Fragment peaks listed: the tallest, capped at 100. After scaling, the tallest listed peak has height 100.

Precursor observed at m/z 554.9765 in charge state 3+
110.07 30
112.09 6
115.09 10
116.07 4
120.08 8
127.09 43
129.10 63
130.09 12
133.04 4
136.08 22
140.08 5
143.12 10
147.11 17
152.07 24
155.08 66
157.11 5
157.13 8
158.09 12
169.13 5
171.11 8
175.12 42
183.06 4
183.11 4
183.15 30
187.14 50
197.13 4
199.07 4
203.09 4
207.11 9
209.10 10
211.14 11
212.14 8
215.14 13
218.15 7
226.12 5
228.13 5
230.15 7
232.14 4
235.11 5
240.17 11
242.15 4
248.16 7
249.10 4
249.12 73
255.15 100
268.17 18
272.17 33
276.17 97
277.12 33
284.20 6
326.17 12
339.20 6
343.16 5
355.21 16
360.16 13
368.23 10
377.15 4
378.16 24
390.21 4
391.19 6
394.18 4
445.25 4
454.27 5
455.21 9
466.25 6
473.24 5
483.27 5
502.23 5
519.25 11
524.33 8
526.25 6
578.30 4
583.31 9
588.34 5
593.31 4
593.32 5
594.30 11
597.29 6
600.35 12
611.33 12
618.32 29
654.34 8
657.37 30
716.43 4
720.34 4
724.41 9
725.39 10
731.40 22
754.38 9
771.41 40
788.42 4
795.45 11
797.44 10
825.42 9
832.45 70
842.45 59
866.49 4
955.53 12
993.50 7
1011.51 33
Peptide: TIKPLDEAAIQQHAK
Probability correct: 0.90
Modifications: none | Chemical formula: C73H123N21O23 | Precursor mass error: -1.4 ppm | Intensity explained: 17% | Backbone bonds with an ion: 9 of 14 | Observed mass: 1661.908 Da | Cleavage: one end was not made by the enzyme
Assignments: 110.07 -> imm(H) | 129.10 -> y1-H2O | 130.09 -> y1-NH3 | 147.11 -> y1 | 187.14 -> a2 | 197.13 -> b2-H2O | 215.14 -> b2 | 218.15 -> y2 | 355.21 -> y3 | 466.25 -> y4-NH3 | 483.27 -> y4 | 594.30 -> y5-NH3 | 611.33 -> y5 | 724.41 -> y6 | 795.45 -> y7 | 797.44 -> b7 | 866.49 -> y8

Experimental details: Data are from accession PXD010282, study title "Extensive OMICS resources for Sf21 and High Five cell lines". Species in the dataset: Spodoptera frugiperda and Trichoplusia ni. Protease: trypsin. Charge deconvolution was applied to those fragments whose charge was readable.